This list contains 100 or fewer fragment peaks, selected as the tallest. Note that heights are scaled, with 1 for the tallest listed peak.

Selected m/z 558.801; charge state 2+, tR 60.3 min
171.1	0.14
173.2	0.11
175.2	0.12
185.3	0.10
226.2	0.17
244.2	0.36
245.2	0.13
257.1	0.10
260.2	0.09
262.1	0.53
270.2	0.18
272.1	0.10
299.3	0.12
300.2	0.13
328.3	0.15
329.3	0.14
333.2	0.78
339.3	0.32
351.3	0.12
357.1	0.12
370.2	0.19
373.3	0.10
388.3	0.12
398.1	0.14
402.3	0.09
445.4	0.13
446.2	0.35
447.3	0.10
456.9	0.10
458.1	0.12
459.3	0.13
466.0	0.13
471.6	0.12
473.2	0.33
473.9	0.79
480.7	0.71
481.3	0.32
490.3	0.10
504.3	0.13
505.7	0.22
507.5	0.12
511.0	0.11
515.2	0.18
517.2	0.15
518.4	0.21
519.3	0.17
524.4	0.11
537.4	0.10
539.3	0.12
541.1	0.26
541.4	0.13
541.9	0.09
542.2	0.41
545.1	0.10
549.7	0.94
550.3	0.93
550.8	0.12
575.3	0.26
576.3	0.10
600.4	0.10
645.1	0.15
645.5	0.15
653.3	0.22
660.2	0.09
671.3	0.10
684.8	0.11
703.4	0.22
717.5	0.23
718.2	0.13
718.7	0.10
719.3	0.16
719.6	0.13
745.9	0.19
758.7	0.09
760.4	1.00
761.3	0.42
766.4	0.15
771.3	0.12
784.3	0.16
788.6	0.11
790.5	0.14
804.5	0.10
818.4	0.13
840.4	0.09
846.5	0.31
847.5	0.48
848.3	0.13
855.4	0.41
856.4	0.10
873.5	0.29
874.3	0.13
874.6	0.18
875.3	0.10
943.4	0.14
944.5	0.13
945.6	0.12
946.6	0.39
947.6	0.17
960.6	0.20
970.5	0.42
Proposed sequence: GVSIGQELASR, firm
PTMs: none | Formula: C46H81N15O17 | Share of listed intensity explained: 40% | Protein: Plastid lipid-associated protein/fibrillin conserved domain-containing protein (AB1Y20_011957, A0AB34IQE1) | Order taken from the database: G1-V2
What each peak is:
175.2	y1
226.2	b3-H2O
244.2	b3
262.1	y2
333.2	y3
339.3	b4-H2O
357.1	b4
446.2	y4
447.3	y4 isotope
480.7	y9 2+
542.2	b6
549.7	p-H2O 2+
575.3	y5
576.3	y5 isotope
653.3	b7-H2O
671.3	b7
703.4	y6
760.4	y7
761.3	y7 isotope
766.4	b8-H2O
855.4	b9
873.5	y8
874.3	y8 isotope
960.6	y9

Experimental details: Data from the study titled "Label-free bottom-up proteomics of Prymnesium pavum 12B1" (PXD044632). The material is from Prymnesium parvum. Recorded for this sample: strain: 12B1; material: lyophilized cell pellet; extract: tryptic peptides (urea/SDS lysate). Cleaved with trypsin. Instrument and fragmentation method: Orbitrap Fusion, CID. Fragment m/z values are accurate only to about 0.5.